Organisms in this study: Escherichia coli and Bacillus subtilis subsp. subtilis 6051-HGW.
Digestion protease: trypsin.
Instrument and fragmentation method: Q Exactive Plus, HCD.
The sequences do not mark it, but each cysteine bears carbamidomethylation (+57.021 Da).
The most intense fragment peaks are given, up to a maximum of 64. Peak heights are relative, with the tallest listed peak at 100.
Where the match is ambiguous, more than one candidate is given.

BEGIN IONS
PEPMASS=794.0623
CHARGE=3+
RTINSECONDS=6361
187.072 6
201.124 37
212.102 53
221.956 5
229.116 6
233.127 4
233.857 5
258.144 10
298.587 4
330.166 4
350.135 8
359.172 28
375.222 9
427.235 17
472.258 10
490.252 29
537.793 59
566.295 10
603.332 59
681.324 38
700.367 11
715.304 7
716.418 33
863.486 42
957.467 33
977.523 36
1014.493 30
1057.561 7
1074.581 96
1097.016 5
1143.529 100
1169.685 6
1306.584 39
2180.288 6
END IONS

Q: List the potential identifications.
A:
1. DITVHDLYGEYPNFIIDVEK 0.99

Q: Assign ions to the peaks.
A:
187.072 → GE internal
201.124 → a2+
212.102 → PN internal
229.116 → b2+
258.144 → y2-H2O+
330.166 → b3+
350.135 → YGE internal
359.172 → PNF internal
375.222 → y3+
472.258 → PNFI internal
490.252 → y4+
537.793 → y9++
566.295 → b5+
603.332 → y5+
681.324 → b6+
700.367 → PNFIID internal
716.418 → y6+
863.486 → y7+
957.467 → b8+
977.523 → y8+
1014.493 → b9+
1057.561 → y9-NH3+
1074.581 → y9+
1143.529 → b10+
1306.584 → b11+